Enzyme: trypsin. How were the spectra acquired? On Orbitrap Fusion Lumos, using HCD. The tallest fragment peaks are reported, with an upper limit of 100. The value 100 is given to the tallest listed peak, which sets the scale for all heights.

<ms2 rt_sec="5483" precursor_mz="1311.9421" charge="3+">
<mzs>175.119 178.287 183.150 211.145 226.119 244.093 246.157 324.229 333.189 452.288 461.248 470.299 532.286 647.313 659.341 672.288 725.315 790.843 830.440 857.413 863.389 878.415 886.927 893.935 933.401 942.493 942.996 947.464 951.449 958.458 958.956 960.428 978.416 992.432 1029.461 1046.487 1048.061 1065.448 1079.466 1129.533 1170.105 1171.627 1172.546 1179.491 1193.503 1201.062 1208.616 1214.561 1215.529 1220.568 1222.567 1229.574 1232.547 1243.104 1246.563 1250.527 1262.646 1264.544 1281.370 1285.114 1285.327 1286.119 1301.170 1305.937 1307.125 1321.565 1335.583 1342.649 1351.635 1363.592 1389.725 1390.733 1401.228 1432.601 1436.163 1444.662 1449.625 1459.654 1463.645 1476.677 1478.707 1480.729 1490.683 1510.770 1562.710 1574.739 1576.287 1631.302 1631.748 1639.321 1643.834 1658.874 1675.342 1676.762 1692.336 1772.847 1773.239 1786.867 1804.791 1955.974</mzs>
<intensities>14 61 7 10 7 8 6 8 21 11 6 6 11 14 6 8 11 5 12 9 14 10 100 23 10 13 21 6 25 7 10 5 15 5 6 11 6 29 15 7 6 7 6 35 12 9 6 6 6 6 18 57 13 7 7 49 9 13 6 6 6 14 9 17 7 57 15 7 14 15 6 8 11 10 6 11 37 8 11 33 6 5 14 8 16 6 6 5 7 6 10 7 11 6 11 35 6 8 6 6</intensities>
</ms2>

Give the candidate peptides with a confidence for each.
  LSNDELNM[Oxidation]LGEMIGE[Methyl]QDIEPLLQAANSDSEDAQSAR	good

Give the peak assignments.
175.119 → y1
183.150 → int PL-CO
211.145 → int PL
244.093 → int QD
246.157 → y2
324.229 → int PLL
333.189 → y3
452.288 → int PLLQ
461.248 → y4
532.286 → y5
647.313 → y6
725.315 → y14++
863.389 → y8
878.415 → y17-NH3++
886.927 → y17++
933.401 → b8
951.449 → y18++
978.416 → y9
1029.461 → b9-NH3
1046.487 → b9
1065.448 → y10
1129.533 → y21++
1179.491 → y11
1201.062 → y22++
1215.529 → b11-NH3
1220.568 → y23-H2O++
1229.574 → y23++
1232.547 → b11
1250.527 → y12
1286.119 → y24++
1305.937 → p-H2O+++
1321.565 → y13
1351.635 → y25++
1363.592 → b12
1432.601 → y14-NH3
1436.163 → y27-NH3++
1444.662 → y27++
1449.625 → y14
1459.654 → b13-NH3
1476.677 → b13
1562.710 → y15
1574.739 → y29++
1631.748 → y30++
1676.762 → b15
1772.847 → y17